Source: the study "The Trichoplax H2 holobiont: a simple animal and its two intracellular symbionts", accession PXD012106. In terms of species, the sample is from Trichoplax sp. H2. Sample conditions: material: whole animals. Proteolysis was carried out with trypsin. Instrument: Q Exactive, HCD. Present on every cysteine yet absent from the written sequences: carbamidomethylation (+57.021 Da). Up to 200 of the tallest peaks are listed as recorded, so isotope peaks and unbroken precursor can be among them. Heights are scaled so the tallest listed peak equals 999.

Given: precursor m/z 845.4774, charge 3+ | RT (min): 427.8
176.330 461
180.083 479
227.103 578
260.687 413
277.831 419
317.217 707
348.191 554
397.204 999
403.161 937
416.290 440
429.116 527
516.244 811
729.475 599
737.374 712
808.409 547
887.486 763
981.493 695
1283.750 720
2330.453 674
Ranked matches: {"ICELLPEVAINPDVIESLIGVLK": "60%", "other": "40%"}
Observed mass: 2533.410 Da
Peaks accounted for:
403.161  b3
516.244  b4
729.475  y7
416.290  y4